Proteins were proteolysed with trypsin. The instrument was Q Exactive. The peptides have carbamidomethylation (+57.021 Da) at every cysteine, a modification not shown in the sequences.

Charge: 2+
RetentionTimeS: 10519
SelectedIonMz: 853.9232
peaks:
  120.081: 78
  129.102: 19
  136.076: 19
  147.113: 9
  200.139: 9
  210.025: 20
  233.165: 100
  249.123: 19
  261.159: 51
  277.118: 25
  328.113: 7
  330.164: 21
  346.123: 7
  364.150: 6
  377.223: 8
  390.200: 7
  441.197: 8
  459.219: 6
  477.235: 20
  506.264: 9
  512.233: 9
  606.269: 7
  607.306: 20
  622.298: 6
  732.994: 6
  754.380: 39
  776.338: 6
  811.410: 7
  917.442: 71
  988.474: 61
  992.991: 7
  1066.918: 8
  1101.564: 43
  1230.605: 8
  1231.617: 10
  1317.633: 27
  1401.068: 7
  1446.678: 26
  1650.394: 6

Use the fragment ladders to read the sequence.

Taking the precursor at m/z 853.9232 with its charge of 2+, we get a neutral mass of 1705.832 Da.

y-ion ladder, read starting at the C-terminus, from H2O plus a proton (19.018):
y1 147.113: +128.095 = K
y3 377.223: +230.110 = a gap consistent with E + T, or M + V
y4 506.264: +129.041 = E
y5 607.306: +101.042 = T
y6 754.380: +147.074 = F
y7 917.442: +163.062 = Y
y8 988.474: +71.032 = A
y9 1101.564: +113.090 = L/I
y10 1230.605: +129.041 = E
y11 1317.633: +87.028 = S
y12 1446.678: +129.045 = E
Interval from the last y ion to the full peptide (MH+): 260.16 = a gap consistent with F + L/I

For the b series, read from the N-terminus and start from a proton (1.007):
b2 261.159: +260.152 = a gap consistent with F + L/I
b3 390.200: +129.041 = E
b4 477.235: +87.035 = S
b5 606.269: +129.034 = E

That gives [260.152]ESELAYFTE[230.110]K; these steps do not settle the rest. Mass does not tell L from I, so L stands for either.

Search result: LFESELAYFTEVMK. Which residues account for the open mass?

- LF: calculated 260.152, observed 260.152
- VM: calculated 230.109, observed 230.110
The whole peptide comes to 1705.827 Da, against 1705.832 measured.

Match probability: 99%
Fragment ions: 147.113 (y1), 377.223 (y3), 506.264 (y4), 607.306 (y5), 754.380 (y6), 917.442 (y7), 459.219 (y7(2+)), 988.474 (y8), 1101.564 (y9), 1230.605 (y10), 1317.633 (y11), 1446.678 (y12), 261.159 (b2), 390.200 (b3), 477.235 (b4), 606.269 (b5), 129.102 (y1-H2O), 233.165 (a2), 249.123 (int. FT), 277.118 (int. FE), 328.113 (int. ESE-H2O), 330.164 (int. SEL), 346.123 (int. ESE), 364.150 (int. FES), 120.081 (imm. F), 136.076 (imm. Y), 1231.617 (y10 13C)